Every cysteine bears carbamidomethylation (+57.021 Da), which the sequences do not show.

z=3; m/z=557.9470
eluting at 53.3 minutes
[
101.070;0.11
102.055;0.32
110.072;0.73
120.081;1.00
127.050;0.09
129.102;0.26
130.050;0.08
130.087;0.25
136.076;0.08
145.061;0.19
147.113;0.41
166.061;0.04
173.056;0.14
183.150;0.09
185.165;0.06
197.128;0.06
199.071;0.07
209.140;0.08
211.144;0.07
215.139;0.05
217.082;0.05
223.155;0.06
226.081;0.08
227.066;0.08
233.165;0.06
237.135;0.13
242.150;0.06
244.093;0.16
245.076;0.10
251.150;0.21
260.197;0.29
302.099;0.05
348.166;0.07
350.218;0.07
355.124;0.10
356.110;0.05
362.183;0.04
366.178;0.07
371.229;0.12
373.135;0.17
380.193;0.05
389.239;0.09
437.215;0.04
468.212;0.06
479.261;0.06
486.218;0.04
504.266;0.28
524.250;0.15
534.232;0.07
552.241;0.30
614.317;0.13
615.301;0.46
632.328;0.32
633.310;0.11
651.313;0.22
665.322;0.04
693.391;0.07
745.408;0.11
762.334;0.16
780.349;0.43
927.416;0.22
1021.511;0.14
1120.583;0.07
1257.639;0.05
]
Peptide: DGELHVEFIQDELK (high, 99%)
Elemental formula: C74H114N18O26
Mass error: +2.4 ppm
Backbone bonds with an ion: 12 of 13
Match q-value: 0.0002
Protein: Arginine deiminase (arcA, S6A2A1)
Protein positions: 305-318
Observed mass: 1670.819 Da
Stretches of unproven order: D1-G2
Ions assigned:
ion	m/z
y1 +K	147.113
y2 +L	260.197
y3 +E	389.239
y4 +D	504.266
y5 +Q	632.328
y6 +I	745.408
y8 +EF	1021.511
y9 +V	1120.583
y10 +H	1257.639
b2 +DG	173.056
b3 +E	302.099
b5 +LH	552.241
b6 +V	651.313
b7 +E	780.349
b8 +F	927.416
y1-H2O	129.102
y1-NH3	130.087
y3-H2O	371.229
y5-H2O	614.317
y5-NH3	615.301
b5-H2O	534.232
b6-H2O	633.310
b7-H2O	762.334
a2	145.061
HV-CO internal	209.140
DE-CO internal	217.082
LH-CO internal	223.155
DE-H2O internal	227.066
HV internal	237.135
IQ internal	242.150
QD internal	244.093
DE internal	245.076
LH internal	251.150
HVE-H2O internal	348.166
LHV internal	350.218
QDE-H2O internal	355.124
ELH-H2O internal	362.183
HVE internal	366.178
QDE internal	373.135
ELH internal	380.193
GELH internal	437.215
ELHV internal	479.261
IQDE internal	486.218
Imm-Q	101.070
Imm-E	102.055
Imm-H	110.072
Imm-F	120.081

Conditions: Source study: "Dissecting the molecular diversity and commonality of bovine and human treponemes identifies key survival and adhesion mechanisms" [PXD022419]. Recorded for this sample: organism: Treponema pedis; material: cell pellet. Protease: trypsin. MS used: Q Exactive.